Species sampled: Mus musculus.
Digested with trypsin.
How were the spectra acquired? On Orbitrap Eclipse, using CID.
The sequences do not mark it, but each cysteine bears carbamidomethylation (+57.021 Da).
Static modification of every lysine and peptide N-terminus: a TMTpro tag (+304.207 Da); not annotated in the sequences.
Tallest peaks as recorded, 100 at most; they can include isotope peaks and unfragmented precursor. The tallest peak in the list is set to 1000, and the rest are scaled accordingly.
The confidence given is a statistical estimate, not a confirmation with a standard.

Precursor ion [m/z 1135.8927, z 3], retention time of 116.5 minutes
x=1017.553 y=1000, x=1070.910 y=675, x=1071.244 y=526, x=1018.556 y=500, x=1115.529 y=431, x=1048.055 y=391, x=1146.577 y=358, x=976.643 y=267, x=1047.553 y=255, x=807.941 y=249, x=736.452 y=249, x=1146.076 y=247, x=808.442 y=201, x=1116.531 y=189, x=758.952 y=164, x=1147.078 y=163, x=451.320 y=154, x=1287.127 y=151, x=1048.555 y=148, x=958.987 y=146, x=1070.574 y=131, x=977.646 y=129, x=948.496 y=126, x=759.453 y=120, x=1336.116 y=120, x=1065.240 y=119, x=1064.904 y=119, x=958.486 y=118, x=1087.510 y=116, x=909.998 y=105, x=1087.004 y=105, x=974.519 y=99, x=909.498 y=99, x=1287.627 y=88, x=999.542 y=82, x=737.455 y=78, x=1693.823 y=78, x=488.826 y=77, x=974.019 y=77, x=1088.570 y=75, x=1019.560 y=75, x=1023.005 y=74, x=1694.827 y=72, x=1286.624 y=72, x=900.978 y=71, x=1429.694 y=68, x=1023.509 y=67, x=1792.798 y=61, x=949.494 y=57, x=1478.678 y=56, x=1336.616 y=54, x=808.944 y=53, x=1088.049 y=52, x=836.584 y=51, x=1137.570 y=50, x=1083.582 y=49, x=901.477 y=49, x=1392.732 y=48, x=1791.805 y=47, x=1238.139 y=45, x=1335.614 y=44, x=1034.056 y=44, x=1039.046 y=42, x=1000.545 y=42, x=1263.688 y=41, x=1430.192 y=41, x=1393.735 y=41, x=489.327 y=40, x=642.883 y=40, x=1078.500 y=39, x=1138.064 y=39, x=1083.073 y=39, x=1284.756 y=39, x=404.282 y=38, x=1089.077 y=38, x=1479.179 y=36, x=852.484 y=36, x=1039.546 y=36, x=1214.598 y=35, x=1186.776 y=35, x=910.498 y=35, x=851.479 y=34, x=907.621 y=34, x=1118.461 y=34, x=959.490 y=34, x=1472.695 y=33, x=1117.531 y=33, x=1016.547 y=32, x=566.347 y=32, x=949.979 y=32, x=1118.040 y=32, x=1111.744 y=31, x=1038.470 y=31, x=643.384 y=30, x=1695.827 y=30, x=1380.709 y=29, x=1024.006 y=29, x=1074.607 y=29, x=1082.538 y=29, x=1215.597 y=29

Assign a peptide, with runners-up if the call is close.
VKAS[+79.9663]PITNDGEDEFVPS[+79.9663]DGLDK
Reliability: 99%

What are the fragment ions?
* 451.320 = y1 +K
* 566.347 = y2 +D
* 736.452 = y4 +GL
* 851.479 = y5 +D
* 1115.529 = y7 +PS[+79.9663]
* 1214.598 = y8 +V
* 1791.805 = y13
* 404.282 = b1 +V
* 836.584 = b2 +K
* 907.621 = b3 +A
* 1284.756 = b6 +S[+79.9663]PI
* 642.883 = b6^2+
* 807.941 = b9^2+ +TND
* 900.978 = b11^2+ +GE
* 958.486 = b12^2+ +D
* 1023.005 = b13^2+ +E
* 1146.076 = b15^2+ +FV
* 1335.614 = b18^2+ +PS[+79.9663]D
* 1017.553 = y7-H3PO4
* 1263.688 = y9-H3PO4
* 1392.732 = y10-H3PO4
* 1472.695 = y10-H2O
* 1693.823 = y13-H3PO4
* 976.643 = b4-H3PO4
* 488.826 = b4-H3PO4^2+
* 1186.776 = b6-H3PO4
* 758.952 = b9-H3PO4^2+
* 909.498 = b12-H3PO4^2+
* 949.979 = b12-NH3^2+
* 974.019 = b13-H3PO4^2+
* 1047.553 = b14-H3PO4^2+
* 1137.570 = b15-NH3^2+
* 1286.624 = b18-H3PO4^2+
* 489.327 = b4-H3PO4^2+ isotope
* 643.384 = b6^2+ isotope
* 737.455 = y4 isotope
* 759.453 = b9-H3PO4^2+ isotope
* 808.442 = b9^2+ isotope
* 808.944 = b9^2+ 2nd isotope
* 852.484 = y5 isotope
* 901.477 = b11^2+ isotope
* 909.998 = b12-H3PO4^2+ isotope
* 910.498 = b12-H3PO4^2+ 2nd isotope
* 958.987 = b12^2+ isotope
* 959.490 = b12^2+ 2nd isotope
* 974.519 = b13-H3PO4^2+ isotope
* 977.646 = b4-H3PO4 isotope
* 1018.556 = y7-H3PO4 isotope
* 1019.560 = y7-H3PO4 2nd isotope
* 1023.509 = b13^2+ isotope
* 1024.006 = b13^2+ 2nd isotope
* 1048.055 = b14-H3PO4^2+ isotope
* 1048.555 = b14-H3PO4^2+ 2nd isotope
* 1116.531 = y7 isotope
* 1117.531 = y7 2nd isotope
* 1138.064 = b15-NH3^2+ isotope
* 1146.577 = b15^2+ isotope
* 1147.078 = b15^2+ 2nd isotope
* 1215.597 = y8 isotope
* 1287.127 = b18-H3PO4^2+ isotope
* 1287.627 = b18-H3PO4^2+ 2nd isotope
* 1336.116 = b18^2+ isotope
* 1336.616 = b18^2+ 2nd isotope
* 1393.735 = y10-H3PO4 isotope
* 1694.827 = y13-H3PO4 isotope
* 1695.827 = y13-H3PO4 2nd isotope
* 1792.798 = y13 isotope

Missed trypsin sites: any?
1, after K2.

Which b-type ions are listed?
b1, b2, b3, b6, b9, b11, b12, b13, b15 and b18.

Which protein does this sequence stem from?
DNA topoisomerase 2-beta (Top2b, Q64511), residues 1384 to 1405.

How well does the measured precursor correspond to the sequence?
Referenced to the computed m/z of 1135.8943, the error is -1.4 ppm.